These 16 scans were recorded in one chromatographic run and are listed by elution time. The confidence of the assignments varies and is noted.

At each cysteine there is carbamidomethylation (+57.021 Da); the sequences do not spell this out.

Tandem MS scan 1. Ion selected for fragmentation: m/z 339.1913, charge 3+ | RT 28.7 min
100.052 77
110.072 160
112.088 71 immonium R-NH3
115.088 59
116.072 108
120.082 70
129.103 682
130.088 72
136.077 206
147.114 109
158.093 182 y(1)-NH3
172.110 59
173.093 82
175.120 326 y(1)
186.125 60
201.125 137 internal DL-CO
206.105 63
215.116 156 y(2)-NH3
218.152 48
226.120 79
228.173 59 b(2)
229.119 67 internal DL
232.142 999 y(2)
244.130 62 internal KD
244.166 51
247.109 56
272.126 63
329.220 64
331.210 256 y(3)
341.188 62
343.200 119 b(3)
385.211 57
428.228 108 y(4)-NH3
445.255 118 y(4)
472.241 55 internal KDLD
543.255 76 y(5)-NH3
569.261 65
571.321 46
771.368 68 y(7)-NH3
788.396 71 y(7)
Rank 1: VKDLDNVGR
Probability correct: 0.99
Other possibilities: none in contention
Mass error: +6.2 ppm; Backbone bonds with an ion: 6 of 8; Source protein: Dolichyl-diphosphooligosaccharide--protein glycosyltransferase subunit STT3 (STT3, Q5ALU8); Position in protein: 712-720; Residues whose order the peaks leave open: V1-K2, L4-D5

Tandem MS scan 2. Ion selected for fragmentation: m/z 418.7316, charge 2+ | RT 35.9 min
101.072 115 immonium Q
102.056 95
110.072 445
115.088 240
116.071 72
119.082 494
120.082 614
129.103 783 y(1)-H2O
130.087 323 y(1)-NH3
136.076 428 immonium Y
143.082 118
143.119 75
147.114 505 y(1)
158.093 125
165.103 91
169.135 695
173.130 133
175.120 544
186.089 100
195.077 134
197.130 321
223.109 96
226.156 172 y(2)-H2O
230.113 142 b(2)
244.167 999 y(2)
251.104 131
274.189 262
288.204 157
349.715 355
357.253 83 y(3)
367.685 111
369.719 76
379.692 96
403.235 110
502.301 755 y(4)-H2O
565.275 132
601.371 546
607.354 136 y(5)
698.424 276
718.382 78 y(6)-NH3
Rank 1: TQSYLPK
Probability correct: 0.95
Other possibilities: none in contention
Mass error: +5.6 ppm; Backbone bonds with an ion: 4 of 6; Source protein: Malate dehydrogenase, cytoplasmic (MDH1, P83778); Position in protein: 54-60; Residues whose order the peaks leave open: T1-Q2, S3-Y4

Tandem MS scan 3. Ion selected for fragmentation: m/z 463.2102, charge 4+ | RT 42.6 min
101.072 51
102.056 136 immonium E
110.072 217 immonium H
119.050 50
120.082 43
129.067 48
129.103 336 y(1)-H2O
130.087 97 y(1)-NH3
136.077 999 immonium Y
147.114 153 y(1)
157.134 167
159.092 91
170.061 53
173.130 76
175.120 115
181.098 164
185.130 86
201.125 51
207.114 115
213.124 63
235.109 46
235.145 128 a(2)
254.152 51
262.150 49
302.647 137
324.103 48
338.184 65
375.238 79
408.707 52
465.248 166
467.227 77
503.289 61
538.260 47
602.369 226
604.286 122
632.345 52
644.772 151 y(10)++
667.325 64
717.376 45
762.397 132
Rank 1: VYAIDPDKDHEECMK
Probability correct: 0.60
Other possibilities: none in contention

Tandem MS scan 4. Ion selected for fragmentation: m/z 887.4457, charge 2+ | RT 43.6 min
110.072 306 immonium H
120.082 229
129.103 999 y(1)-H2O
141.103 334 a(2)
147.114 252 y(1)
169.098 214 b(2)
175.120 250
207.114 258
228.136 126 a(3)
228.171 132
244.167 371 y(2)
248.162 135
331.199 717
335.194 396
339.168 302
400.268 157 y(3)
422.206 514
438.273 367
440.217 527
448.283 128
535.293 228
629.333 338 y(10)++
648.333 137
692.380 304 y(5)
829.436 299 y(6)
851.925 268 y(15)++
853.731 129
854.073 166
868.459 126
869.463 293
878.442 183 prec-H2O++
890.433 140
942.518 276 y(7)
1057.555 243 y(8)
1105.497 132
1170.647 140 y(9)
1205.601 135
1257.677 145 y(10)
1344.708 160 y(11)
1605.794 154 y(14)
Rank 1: APSSSSSLDLHYERPK
Probability correct: 0.99
Other possibilities: none in contention
Mass error: +4.2 ppm; Backbone bonds with an ion: 12 of 15; Source protein: Bifunctional glycerol-3-phosphate/glycerone-phosphate O-acyltransferase (SCT1, A0A1D8PJ38); Position in protein: 2-17; Residues whose order the peaks leave open: Y12-E13

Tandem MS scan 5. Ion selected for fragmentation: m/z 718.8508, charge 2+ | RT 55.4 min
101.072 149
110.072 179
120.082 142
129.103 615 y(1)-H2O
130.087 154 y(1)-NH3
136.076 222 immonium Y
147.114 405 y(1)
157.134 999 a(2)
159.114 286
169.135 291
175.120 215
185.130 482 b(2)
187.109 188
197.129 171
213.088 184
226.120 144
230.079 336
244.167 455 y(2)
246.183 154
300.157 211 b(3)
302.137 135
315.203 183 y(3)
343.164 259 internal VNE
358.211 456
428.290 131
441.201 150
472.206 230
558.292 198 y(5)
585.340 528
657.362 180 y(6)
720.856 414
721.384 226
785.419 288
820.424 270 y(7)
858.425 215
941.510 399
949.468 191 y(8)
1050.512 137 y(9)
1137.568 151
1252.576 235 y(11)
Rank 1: ALDSTEYVNEAPK
Probability correct: 0.99
Other possibilities: none in contention
Mass error: +2.8 ppm; Backbone bonds with an ion: 10 of 12; Source protein: Major facilitator superfamily (MFS) profile domain-containing protein (CAALFM_C403700WA, A0A1D8PLV7); Position in protein: 522-534; Residues whose order the peaks leave open: A1-L2, N9-E10

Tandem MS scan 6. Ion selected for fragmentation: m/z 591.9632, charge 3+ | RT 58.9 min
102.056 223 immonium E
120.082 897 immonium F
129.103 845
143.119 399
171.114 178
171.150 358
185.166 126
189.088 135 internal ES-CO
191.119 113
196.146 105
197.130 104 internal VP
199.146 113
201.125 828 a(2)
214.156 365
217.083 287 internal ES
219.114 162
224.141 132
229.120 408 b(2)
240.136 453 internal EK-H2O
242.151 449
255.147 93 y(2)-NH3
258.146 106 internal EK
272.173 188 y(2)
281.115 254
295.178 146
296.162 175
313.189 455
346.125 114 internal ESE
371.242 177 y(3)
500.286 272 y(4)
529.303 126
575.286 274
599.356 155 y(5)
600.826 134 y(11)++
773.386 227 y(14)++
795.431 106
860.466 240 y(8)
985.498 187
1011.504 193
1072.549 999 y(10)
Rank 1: VESEEKPDGGFVEVPR
Probability correct: 0.99
Other possibilities: none in contention
Mass error: +5.4 ppm; Backbone bonds with an ion: 8 of 15; Source protein: malate dehydrogenase (oxaloacetate-decarboxylating) (MAE1, Q5A4M2); Position in protein: 580-595; Residues whose order the peaks leave open: V1-E2, S3-E5, P7-D8, G9-F11, P15-R16

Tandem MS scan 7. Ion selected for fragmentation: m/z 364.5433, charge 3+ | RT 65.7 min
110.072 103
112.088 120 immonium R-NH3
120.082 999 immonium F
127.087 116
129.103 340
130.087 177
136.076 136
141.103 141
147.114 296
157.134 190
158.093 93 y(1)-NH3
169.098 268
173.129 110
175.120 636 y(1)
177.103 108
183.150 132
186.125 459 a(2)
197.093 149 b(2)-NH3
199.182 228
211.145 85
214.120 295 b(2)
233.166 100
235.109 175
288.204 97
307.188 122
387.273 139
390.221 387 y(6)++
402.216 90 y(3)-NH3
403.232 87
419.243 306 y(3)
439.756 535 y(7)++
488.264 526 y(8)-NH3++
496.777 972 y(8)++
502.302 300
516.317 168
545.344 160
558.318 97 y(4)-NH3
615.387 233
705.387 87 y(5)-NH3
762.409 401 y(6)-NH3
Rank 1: VNVGFRPFR
Probability correct: 0.99
Other possibilities: none in contention
Mass error: +4.1 ppm; Backbone bonds with an ion: 5 of 8; Source protein: Dao1p (DAO1, A0A1D8PD33); Position in protein: 302-310; Residues whose order the peaks leave open: G4-R6, P7-F8

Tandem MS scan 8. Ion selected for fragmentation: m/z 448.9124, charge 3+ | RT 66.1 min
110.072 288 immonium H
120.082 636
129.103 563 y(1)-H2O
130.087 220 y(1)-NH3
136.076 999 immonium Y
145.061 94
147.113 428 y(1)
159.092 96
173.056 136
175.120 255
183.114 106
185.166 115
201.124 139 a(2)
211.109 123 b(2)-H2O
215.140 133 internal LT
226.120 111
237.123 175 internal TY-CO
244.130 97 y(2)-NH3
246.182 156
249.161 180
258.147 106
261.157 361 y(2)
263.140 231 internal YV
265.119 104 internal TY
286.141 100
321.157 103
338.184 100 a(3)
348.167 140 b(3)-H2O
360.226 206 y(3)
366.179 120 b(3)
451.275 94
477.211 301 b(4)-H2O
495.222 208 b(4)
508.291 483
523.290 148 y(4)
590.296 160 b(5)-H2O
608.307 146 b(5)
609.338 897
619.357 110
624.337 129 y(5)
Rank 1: EVHELLTYVNK
Probability correct: 0.99
Other possibilities: none in contention
Mass error: +5.1 ppm; Backbone bonds with an ion: 8 of 10; Source protein: Glycerol-3-phosphate dehydrogenase [NAD(+)] (GPD1, Q59XU9); Position in protein: 362-372; Residues whose order the peaks leave open: E1-H3

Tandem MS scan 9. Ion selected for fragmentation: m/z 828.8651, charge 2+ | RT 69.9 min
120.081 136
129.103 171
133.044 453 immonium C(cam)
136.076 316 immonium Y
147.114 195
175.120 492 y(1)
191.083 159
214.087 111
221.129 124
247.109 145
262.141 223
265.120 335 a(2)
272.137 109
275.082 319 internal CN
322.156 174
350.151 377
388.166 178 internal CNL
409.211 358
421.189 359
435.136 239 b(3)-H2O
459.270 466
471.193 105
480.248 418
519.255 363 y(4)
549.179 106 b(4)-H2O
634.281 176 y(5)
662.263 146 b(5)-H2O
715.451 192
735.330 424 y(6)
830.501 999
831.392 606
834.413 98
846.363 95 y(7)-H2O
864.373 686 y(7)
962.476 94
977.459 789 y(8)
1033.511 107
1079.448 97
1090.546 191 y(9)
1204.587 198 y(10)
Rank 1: EYCNLLETDSQER
Probability correct: 0.99
Other possibilities: none in contention
Mass error: +3.6 ppm; Backbone bonds with an ion: 8 of 12; Source protein: Mitochondrial 15S rRNA processing factor CCM1 (PPR4, A0A1D8PN34); Position in protein: 292-304; Residues whose order the peaks leave open: E1-C3, S10-E12

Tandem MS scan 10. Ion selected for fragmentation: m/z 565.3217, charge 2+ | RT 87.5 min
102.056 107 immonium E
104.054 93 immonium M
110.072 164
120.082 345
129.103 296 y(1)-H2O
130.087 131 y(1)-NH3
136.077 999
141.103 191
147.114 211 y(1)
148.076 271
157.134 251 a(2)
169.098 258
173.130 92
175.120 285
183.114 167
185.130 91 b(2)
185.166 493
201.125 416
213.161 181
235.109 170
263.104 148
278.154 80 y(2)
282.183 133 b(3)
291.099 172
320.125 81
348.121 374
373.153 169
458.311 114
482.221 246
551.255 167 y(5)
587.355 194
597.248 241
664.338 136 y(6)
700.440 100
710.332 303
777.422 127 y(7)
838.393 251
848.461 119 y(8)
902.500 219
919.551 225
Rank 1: AIPALISGEMK
Probability correct: 0.99
Other possibilities: none in contention
Mass error: +6.7 ppm; Backbone bonds with an ion: 7 of 10; Source protein: Phospholipid:diacylglycerol acyltransferase (LRO1, A0A1D8PCB0); Position in protein: 402-412; Residues whose order the peaks leave open: A1-I2, S7-E9

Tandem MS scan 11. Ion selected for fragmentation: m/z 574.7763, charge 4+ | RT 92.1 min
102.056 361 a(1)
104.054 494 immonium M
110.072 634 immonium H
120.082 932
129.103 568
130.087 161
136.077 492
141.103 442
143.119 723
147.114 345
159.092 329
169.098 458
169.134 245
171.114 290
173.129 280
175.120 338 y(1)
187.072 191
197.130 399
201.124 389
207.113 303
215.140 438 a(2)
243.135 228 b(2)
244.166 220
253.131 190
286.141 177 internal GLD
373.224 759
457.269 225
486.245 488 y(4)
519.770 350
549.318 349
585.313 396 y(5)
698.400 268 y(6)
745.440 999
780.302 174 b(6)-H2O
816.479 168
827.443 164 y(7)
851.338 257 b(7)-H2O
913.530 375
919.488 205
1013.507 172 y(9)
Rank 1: EIEEHCAMLGLDAELVSHSR
Probability correct: 0.90
Other possibilities: none in contention
Mass error: +6.0 ppm; Backbone bonds with an ion: 7 of 19; Source protein: Elongation factor 3 (CEF3, P25997); Position in protein: 879-898; Residues whose order the peaks leave open: E1-I2, E3-L11, D12-A13, S17-S19
Likely co-fragmented peptide: FSPAPVGFGLR [z=2] - y(5) 549.318, y(7) 745.440, y(8) 816.479, y(9) 913.530

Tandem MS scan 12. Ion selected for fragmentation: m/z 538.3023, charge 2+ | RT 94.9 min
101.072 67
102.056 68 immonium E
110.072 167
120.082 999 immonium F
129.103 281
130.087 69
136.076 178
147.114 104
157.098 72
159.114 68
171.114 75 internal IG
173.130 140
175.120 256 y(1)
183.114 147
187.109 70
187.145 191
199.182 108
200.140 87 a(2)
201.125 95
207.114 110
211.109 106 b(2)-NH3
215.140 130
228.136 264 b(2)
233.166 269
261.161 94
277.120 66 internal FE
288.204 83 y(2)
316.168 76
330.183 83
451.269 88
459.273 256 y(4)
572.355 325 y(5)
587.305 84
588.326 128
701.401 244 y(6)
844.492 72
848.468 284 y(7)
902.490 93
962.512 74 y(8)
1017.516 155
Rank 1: LNFEIGNIR
Probability correct: 0.99
Other possibilities: none in contention
Mass error: +7.3 ppm; Backbone bonds with an ion: 7 of 8; Source protein: Nucleoporin NDC1 (CAALFM_C600560WA, A0A1D8PPE5); Position in protein: 188-196; Residues whose order the peaks leave open: G6-N7

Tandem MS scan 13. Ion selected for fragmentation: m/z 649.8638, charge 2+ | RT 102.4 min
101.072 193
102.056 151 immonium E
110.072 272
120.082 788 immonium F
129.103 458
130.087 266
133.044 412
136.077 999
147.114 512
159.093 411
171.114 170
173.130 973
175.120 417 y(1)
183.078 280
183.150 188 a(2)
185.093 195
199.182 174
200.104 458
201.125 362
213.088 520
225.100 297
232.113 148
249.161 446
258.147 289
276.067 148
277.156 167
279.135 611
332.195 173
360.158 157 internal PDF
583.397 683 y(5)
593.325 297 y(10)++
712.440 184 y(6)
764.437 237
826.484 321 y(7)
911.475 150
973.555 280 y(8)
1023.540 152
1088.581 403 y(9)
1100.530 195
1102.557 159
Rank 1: LPDFNEPVVLR
Probability correct: 0.99
Other possibilities: none in contention
Mass error: +7.7 ppm; Backbone bonds with an ion: 7 of 10; Source protein: GTP-binding protein (DRG1, Q5A779); Position in protein: 303-313; Residues whose order the peaks leave open: P7-L10

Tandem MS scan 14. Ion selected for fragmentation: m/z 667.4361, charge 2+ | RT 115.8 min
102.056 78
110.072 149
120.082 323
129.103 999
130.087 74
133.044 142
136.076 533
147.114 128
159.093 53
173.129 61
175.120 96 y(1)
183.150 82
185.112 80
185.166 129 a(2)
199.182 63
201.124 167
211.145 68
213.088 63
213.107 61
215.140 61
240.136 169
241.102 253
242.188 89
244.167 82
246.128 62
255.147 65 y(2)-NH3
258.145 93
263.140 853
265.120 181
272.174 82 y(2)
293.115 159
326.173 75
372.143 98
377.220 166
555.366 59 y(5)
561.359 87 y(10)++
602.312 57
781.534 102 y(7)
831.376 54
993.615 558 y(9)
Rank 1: VLKPDLLALVPR
Probability correct: 0.99
Other possibilities: none in contention
Mass error: +6.2 ppm; Backbone bonds with an ion: 6 of 11; Source protein: Medium-chain fatty acid-CoA ligase (FAA21, A0A1D8PJI7); Position in protein: 355-366; Residues whose order the peaks leave open: V1-L2, P4-D5, A8-V10

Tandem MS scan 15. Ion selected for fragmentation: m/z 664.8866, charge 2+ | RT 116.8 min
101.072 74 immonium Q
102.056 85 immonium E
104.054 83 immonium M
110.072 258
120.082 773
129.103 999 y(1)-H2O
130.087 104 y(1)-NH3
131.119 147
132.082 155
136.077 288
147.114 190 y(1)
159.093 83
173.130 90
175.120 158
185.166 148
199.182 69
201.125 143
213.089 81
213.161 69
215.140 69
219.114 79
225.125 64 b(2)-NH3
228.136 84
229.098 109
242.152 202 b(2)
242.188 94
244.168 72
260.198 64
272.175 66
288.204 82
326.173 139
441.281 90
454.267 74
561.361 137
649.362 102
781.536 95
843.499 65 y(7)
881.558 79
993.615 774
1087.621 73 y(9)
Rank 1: IQMLLNNLIEK
Probability correct: 0.90
Other possibilities: none in contention
Mass error: +4.0 ppm; Backbone bonds with an ion: 3 of 10; Source protein: Mitochondrial group I intron splicing factor CCM1 (PPR11, Q59X34); Position in protein: 259-269; Residues whose order the peaks leave open: I1-Q2, M3-L4, L5-E10

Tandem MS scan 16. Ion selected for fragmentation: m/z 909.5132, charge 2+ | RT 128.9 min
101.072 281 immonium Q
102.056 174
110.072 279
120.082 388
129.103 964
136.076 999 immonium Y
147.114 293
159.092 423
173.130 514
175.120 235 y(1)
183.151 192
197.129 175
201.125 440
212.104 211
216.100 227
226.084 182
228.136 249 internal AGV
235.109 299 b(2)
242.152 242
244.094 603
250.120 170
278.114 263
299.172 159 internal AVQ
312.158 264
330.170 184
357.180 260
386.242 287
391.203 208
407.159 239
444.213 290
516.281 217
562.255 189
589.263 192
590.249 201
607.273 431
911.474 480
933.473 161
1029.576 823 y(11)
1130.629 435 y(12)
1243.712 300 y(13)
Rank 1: YAVQLLTPAGVLSTTAGR
Probability correct: 0.90
Other possibilities: none in contention
Mass error: +3.9 ppm; Backbone bonds with an ion: 5 of 17; Source protein: RuvB-like helicase 1 (RVB1, Q5A0W7); Position in protein: 409-426; Residues whose order the peaks leave open: Y1-A2, V3-L5, P8-G17

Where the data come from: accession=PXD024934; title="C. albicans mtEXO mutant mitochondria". organism=Candida albicans. Sample conditions: material: isolated mitochondria; extract: FASP trypsin digest. Proteolysis was carried out with trypsin. Fragmentation was carried out by HCD, with LTQ Orbitrap Elite as the instrument.